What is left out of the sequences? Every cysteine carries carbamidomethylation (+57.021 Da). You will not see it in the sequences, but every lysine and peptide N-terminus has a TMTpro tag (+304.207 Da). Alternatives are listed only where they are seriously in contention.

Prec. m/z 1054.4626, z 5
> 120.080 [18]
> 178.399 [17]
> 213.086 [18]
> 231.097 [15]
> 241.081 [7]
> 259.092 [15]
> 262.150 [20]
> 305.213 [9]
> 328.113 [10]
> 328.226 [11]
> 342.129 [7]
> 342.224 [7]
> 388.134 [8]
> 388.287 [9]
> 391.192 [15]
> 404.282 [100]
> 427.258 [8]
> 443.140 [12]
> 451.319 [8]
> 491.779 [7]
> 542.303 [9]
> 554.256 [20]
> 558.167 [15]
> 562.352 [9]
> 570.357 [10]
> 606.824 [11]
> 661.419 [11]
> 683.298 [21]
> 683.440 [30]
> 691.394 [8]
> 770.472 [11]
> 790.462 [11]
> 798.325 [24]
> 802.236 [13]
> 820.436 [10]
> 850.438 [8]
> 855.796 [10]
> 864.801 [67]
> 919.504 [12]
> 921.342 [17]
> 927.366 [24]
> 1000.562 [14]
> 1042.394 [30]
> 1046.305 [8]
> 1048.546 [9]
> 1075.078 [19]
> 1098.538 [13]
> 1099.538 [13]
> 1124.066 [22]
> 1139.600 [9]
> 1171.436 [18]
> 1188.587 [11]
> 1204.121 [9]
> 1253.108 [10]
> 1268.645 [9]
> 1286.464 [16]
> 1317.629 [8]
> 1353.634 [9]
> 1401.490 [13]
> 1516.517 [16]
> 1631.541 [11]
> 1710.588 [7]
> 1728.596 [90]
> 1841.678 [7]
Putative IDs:
1. VPS(+79.97)ISTETEEEEVKEEETETSDLFLPDDDDEDEDEYESR (near certain, 99%)
Chemical formula: C205[13C]14H334N45[15N]4O98P | Calculated mass: 5267.2747 Da | Error: +0.4 ppm | Explained intensity: 86% | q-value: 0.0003 | Source protein: RNA-binding protein 27 (RBM27, Q9P2N5) | Stretches of unproven order: P2-E7, T8-K14, T18-F24, S38-R39
Ions assigned:
> 120.080 [18] (immonium F)
> 178.399 [17] (unknown)
> 213.086 [18] (internal-PD)
> 231.097 [15] (internal-TE)
> 241.081 [7] (internal-EE-H2O)
> 259.092 [15] (internal-EE)
> 262.150 [20] (y(2))
> 305.213 [9] (whole tag)
> 328.113 [10] (internal-PDD)
> 328.226 [11] (unknown)
> 342.129 [7] (unknown)
> 342.224 [7] (unknown)
> 388.134 [8] (internal-EEE)
> 388.287 [9] (unknown)
> 391.192 [15] (y(3))
> 404.282 [100] (b(1))
> 427.258 [8] (unknown)
> 443.140 [12] (internal-PDDD)
> 451.319 [8] (unknown)
> 491.779 [7] (unknown)
> 542.303 [9] (unknown)
> 554.256 [20] (y(4))
> 558.167 [15] (internal-PDDDD)
> 562.352 [9] (internal-KE)
> 570.357 [10] (b(3)-H3PO4)
> 606.824 [11] (unknown)
> 661.419 [11] (internal-EVK)
> 683.298 [21] (y(5))
> 683.440 [30] (b(4)-H3PO4)
> 691.394 [8] (internal-KEE)
> 770.472 [11] (b(5)-H3PO4)
> 790.462 [11] (internal-EEVK)
> 798.325 [24] (y(6))
> 802.236 [13] (unknown)
> 820.436 [10] (internal-KEEE)
> 850.438 [8] (b(5)-H2O)
> 855.796 [10] (y(14)-H2O²⁺)
> 864.801 [67] (y(14)²⁺)
> 919.504 [12] (unknown)
> 921.342 [17] (y(15)²⁺)
> 927.366 [24] (y(7))
> 1000.562 [14] (b(7)-H3PO4)
> 1042.394 [30] (y(8))
> 1046.305 [8] (unknown)
> 1048.546 [9] (unknown)
> 1075.078 [19] (b(14)-H3PO4²⁺)
> 1098.538 [13] (b(7))
> 1099.538 [13] (b(7) isotope)
> 1124.066 [22] (b(14)²⁺)
> 1139.600 [9] (b(15)-H3PO4²⁺)
> 1171.436 [18] (y(9))
> 1188.587 [11] (b(15)²⁺)
> 1204.121 [9] (b(16)-H3PO4²⁺)
> 1253.108 [10] (b(16)²⁺)
> 1268.645 [9] (b(17)-H3PO4²⁺)
> 1286.464 [16] (y(10))
> 1317.629 [8] (b(17)²⁺)
> 1353.634 [9] (unknown)
> 1401.490 [13] (y(11))
> 1516.517 [16] (y(12))
> 1631.541 [11] (y(13))
> 1710.588 [7] (y(14)-H2O)
> 1728.596 [90] (y(14))
> 1841.678 [7] (y(15))

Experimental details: The material is from Homo sapiens. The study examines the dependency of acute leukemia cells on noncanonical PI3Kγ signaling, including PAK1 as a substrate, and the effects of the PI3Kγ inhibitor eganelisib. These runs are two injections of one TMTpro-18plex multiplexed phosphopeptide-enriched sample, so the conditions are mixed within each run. Recorded for this sample: extract: phosphopeptide enrichment (Fe-NTA). Digestion of the proteins employed trypsin. Instrument and fragmentation method: Orbitrap Fusion Lumos, HCD.